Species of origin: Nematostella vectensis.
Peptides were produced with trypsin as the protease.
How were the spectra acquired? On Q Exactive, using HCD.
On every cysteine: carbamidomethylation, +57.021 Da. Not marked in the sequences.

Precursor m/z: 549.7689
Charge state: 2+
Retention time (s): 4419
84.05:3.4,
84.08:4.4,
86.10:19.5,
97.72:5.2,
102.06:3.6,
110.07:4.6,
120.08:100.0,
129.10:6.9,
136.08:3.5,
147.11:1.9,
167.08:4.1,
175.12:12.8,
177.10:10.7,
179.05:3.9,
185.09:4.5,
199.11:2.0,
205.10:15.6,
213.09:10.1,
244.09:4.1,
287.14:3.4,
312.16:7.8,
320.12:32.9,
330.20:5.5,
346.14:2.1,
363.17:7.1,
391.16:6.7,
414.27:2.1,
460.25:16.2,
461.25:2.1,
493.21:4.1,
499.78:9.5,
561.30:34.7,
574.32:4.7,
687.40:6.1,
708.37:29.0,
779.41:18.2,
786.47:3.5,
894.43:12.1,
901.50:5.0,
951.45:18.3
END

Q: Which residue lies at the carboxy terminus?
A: R, arginine.

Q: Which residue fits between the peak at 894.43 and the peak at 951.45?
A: The interval measures 57.02 and matches glycine (G), residue mass 57.02.

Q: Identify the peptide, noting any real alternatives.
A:
- FGDAFTGVER 99%

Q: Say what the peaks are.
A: [(175.12, "y1"), (460.25, "y4"), (561.30, "y5"), (708.37, "y6"), (779.41, "y7"), (894.43, "y8"), (951.45, "y9"), (205.10, "b2"), (320.12, "b3"), (391.16, "b4"), (287.14, "y2-NH3"), (177.10, "a2"), (363.17, "a4"), (244.09, "internal GDA"), (84.05, "imm(E-H2O)"), (102.06, "imm(E)"), (120.08, "imm(F)")]

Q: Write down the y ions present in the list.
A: y1, y4, y5, y6, y7, y8 and y9.

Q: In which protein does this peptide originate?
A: Vitellogenin (NEMVEDRAFT_v1g205229, A7S177), residues 1069 to 1078.